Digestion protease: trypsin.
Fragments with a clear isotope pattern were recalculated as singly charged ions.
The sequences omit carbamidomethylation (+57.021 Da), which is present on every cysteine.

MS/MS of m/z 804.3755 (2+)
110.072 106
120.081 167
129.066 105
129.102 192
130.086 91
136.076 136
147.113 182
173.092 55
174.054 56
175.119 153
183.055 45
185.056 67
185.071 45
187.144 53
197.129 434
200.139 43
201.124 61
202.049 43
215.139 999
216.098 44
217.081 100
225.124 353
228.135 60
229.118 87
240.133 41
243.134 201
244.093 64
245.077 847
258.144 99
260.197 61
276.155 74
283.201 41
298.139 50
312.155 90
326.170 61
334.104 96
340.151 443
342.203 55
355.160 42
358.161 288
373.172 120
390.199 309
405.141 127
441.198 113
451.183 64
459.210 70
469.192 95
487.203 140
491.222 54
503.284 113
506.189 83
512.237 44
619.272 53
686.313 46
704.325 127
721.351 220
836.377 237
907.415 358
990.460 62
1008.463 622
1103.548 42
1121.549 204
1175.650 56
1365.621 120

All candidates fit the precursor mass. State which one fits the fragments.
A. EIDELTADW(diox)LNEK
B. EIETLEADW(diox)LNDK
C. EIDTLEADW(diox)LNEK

Answer: A
How many b and y ions does each candidate match? 13 for A, 3 for B and 11 for C.

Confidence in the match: fairly high, 90%
Explained peaks:
215.139	a(2)
245.077	int. DE
1008.463	y(8)
340.151	b(3)-H2O
907.415	y(7)
225.124	b(2)-H2O
390.199	y(3)
358.161	b(3)
836.377	y(6)
721.351	y(5)
1121.549	y(9)
243.134	b(2)
129.102	y(1)-H2O
147.113	y(1)
487.203	b(4)
704.325	y(5)-NH3
405.141	int. ADW(diox)
373.172	y(3)-NH3
1365.621	y(11)
503.284	y(4)
217.081	int. DE-CO
258.144	y(2)-H2O
334.104	int. DW(diox)
469.192	b(4)-H2O
130.086	y(1)-NH3
229.118	int. ID
506.189	int. TADW(diox)
276.155	y(2)
459.210	a(4)
244.093	int. NE
990.460	y(8)-H2O
201.124	int. ID-CO
228.135	int. LN
173.092	int. TA
216.098	int. NE-CO
200.139	int. LN-CO